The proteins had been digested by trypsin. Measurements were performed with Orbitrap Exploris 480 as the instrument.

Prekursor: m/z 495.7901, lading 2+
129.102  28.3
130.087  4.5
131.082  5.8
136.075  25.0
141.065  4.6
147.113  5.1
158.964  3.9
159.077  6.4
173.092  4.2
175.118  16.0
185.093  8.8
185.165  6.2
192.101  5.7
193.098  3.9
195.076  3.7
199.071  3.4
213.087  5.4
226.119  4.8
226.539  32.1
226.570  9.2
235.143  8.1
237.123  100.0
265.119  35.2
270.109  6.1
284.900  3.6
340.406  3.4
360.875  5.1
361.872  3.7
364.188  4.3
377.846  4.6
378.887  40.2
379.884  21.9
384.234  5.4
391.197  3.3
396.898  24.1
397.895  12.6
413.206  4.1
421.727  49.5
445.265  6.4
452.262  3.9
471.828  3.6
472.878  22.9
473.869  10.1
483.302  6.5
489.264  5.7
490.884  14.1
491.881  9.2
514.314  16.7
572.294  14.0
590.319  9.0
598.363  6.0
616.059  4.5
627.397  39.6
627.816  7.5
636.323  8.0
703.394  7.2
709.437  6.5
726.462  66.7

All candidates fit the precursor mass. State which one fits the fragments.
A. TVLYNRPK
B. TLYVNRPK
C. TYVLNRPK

Final answer: C, TYVLNRPK.

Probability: 99%
What each peak is: y1 = 147.113; y4 = 514.314; y5 = 627.397; y6 = 726.462; y7^2 = 445.265; b2 = 265.119; b3 = 364.188; y1-H2O = 129.102; y1-NH3 = 130.087; y6-NH3 = 709.437; a2 = 237.123; int. LNR = 384.234; int. VLNR = 483.302; Y immonium = 136.075